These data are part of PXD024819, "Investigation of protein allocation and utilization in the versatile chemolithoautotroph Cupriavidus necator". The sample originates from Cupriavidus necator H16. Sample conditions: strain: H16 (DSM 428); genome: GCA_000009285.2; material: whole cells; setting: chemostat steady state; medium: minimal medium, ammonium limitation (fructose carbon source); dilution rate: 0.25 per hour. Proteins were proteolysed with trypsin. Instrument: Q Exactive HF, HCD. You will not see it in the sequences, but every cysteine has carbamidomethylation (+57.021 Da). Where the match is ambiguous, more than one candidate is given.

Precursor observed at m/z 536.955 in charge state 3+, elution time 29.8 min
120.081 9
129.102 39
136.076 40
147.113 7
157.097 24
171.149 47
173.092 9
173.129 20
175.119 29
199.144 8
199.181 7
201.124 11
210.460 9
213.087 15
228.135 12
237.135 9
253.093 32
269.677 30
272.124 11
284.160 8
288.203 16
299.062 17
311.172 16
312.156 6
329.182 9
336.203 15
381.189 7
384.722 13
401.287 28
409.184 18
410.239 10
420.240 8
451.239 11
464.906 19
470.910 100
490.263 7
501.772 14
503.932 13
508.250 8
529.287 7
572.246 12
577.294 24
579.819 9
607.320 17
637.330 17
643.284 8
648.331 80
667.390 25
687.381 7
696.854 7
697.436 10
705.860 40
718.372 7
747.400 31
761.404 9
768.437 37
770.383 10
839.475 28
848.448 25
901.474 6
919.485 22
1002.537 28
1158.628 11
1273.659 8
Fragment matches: y1 +R at 175.119; y2 +L at 288.203; y3 +L at 401.287; y4++ +H at 269.677; y5 +E at 667.390; y6 +T at 768.437; y6++ at 384.722; y7 +A at 839.475; y7++ at 420.240; y8 +Y at 1002.537; y8++ at 501.772; y10 +GV at 1158.628; y10++ at 579.819; y11 +D at 1273.659; y11++ at 637.330; y12++ +H at 705.860; y12+++ at 470.910; y13+++ +V at 503.932; b2 +VV at 199.144; b3 +H at 336.203; b5 +DG at 508.250; b6 +V at 607.320; b7 +Y at 770.383; y12-H2O++ at 696.854; a2 at 171.149; internal-GV-CO at 129.102; internal-GV at 157.097; internal-AT at 173.092; internal-VH at 237.135; internal-HD at 253.093; internal-DGV at 272.124; internal-VHDG at 409.184; Y immonium at 136.076
Proposed peptide: VVHDGVYATEHLLR
Match probability: 99%
Also possible: none in contention
Modified residues: none
Formula: C72H113N21O21
Backbone bonds with an ion: 13 of 13
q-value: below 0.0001
Source protein: Response regulator transcription factor (phhR, Q0K5I4)
Measured neutral mass: 1607.843 Da
Order not fixed by the main ion series: none